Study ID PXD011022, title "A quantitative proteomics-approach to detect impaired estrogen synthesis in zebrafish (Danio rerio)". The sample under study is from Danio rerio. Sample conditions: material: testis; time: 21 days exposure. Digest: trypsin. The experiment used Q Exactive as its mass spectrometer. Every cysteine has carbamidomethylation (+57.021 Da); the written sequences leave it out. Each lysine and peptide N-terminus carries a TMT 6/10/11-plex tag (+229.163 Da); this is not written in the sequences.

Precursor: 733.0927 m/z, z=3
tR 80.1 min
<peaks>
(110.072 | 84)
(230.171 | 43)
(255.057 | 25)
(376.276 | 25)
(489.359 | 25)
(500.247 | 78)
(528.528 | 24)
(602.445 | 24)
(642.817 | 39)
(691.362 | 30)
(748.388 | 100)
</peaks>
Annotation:
y1: 376.276
y2: 489.359
y3: 602.445
b5: 691.362
b6: 748.388
b8++: 500.247
b11++: 642.817
H immonium: 110.072
intact tag: 230.171
Putative peptide: GTMTAGHNVADLVVILK
Probability: 90%
Elemental formula: C92[13C]8H171N23[15N]2O27S | Mass error: -6.5 ppm | Bond coverage: 7 of 16 | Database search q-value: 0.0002 | Protein: Interleukin enhancer-binding factor 2 homolog (ilf2, Q6NZ06) | Protein positions: 111-127 | Species: Danio rerio | Neutral mass: 2196.256 Da | Residues whose order the peaks leave open: G1-A5, H7-N8, V9-D11, L12-V14